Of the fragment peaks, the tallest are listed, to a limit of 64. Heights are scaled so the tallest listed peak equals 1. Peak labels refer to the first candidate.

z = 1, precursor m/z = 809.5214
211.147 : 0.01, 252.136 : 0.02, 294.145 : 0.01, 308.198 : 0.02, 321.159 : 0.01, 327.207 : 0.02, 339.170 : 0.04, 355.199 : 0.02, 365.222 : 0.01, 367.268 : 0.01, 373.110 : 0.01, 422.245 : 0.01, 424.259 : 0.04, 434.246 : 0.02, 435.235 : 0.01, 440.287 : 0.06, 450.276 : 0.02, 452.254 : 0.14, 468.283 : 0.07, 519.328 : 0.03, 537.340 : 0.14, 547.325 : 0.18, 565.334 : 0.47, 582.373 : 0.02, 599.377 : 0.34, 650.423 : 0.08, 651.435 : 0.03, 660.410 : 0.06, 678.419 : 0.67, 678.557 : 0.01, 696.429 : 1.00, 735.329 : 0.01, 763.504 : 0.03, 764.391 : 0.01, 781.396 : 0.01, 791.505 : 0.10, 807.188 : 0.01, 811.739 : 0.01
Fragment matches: 599.377 = y6 | 696.429 = y7 | 211.147 = b2 | 308.198 = b3 | 365.222 = b4 | 452.254 = b5 | 565.334 = b6 | 678.419 = b7 | 434.246 = b5-H2O | 547.325 = b6-H2O | 660.410 = b7-H2O | 424.259 = a5 | 537.340 = a6 | 650.423 = a7 | 791.505 = precursor-H2O | 252.136 = internal-PPG | 339.170 = internal-PPGS | 355.199 = internal-PGSI | 468.283 = internal-PGSIL | 651.435 = a7 13C
Best candidate: IPPGSILL (prob. 50%); or IPPGSILI (prob. 50%)
Observed mass: 808.514 Da

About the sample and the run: The sample analysed here came from Homo sapiens. Sample conditions: material: pancreatic islets; clinical group: non-diabetic donor; treatment: none (untreated); extract: HLA class I-bound peptides (W6/32 immunoprecipitation). The peptides were measured without protease digestion. Acquired on timsTOF SCP.